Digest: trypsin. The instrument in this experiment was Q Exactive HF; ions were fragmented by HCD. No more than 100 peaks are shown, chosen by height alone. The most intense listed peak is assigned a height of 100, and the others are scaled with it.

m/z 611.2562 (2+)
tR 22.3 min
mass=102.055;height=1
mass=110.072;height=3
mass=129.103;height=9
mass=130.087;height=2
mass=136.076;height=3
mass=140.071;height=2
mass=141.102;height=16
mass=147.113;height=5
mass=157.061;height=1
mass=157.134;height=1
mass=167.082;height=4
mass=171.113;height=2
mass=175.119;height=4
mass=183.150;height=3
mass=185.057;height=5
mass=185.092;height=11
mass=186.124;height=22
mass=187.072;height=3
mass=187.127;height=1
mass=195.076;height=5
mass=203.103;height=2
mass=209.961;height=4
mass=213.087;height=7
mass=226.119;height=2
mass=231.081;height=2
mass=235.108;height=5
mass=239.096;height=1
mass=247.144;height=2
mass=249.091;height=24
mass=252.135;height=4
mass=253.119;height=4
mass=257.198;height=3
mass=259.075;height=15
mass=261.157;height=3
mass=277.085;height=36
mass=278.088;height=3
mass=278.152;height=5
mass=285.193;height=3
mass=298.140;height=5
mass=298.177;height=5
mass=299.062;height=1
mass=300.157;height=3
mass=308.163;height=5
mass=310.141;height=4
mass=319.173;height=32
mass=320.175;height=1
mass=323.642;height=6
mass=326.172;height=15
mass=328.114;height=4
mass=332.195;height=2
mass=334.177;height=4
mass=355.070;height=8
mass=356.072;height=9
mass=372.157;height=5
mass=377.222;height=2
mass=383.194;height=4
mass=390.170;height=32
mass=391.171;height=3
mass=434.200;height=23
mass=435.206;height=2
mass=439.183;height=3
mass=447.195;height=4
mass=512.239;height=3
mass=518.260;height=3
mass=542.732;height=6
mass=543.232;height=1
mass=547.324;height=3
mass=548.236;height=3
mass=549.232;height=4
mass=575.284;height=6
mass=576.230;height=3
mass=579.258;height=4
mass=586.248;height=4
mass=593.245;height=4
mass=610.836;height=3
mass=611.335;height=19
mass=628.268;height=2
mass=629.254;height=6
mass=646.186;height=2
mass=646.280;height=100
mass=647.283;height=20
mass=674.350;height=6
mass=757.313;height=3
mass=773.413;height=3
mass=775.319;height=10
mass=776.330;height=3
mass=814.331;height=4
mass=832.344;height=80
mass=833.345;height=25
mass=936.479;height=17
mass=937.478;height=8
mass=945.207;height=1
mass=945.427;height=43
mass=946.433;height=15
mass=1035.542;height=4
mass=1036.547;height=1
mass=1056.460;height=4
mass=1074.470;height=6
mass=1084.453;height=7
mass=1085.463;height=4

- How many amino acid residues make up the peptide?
  The peptide is 11 residues long.

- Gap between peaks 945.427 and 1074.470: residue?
  Here the gap is 129.043, a match for glutamate (E) with its residue mass of 129.043.

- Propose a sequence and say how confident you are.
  {"M(+15.99)ELGEPDDSGR": "99%"}

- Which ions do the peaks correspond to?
  175.119: y1, 319.173: y3, 434.200: y4, 549.232: y5, 646.280: y6, 323.642: y6++, 775.319: y7, 832.344: y8, 945.427: y9, 1074.470: y10, 277.085: b2, 390.170: b3, 447.195: b4, 576.230: b5, 628.268: y6-H2O, 629.254: y6-NH3, 757.313: y7-H2O, 814.331: y8-H2O, 1056.460: y10-H2O, 213.087: b2-CH4SO, 259.075: b2-H2O, 326.172: b3-CH4SO, 372.157: b3-H2O, 383.194: b4-CH4SO, 512.239: b5-CH4SO, 249.091: a2, 548.236: a5, 579.258: precursor-CH4SO++, 171.113: internal LG, 187.072: internal GE, 300.157: internal ELG, 328.114: internal PDD, 102.055: immonium E, 278.088: b2 M+1, 320.175: y3 M+1, 391.171: b3 M+1, 435.206: y4 M+1, 647.283: y6 M+1, 833.345: y8 M+1, 946.433: y9 M+1

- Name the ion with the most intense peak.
  The annotation at m/z 646.280 is y6, which stands for the last 6 residues (PDDSGR), charge 1+.